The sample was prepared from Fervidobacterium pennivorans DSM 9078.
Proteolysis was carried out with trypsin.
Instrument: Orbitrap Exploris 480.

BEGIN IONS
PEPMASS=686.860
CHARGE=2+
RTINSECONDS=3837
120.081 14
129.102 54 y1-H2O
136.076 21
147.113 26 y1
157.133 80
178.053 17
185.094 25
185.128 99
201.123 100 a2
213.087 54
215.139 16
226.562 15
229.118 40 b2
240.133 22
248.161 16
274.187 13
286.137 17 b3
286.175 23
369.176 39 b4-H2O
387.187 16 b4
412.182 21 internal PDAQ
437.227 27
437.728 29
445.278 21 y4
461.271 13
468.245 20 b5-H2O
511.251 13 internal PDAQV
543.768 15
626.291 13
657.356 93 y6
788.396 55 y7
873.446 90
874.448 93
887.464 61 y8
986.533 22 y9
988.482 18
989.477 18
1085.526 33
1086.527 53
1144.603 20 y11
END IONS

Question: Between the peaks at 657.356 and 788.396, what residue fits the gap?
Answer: The observed gap, 131.040, agrees with the residue mass of methionine (M), 131.040.

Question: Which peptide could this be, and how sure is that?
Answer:
- DIGTVVMPDAQVK (confidence 99%)
Probable co-eluting peptide: ALTPDPWENVTK, 2+, precursor 685.85. Ions: b2 185.128; y2 248.161; b3 286.175; y4 461.271; y7 873.446; y9 1085.526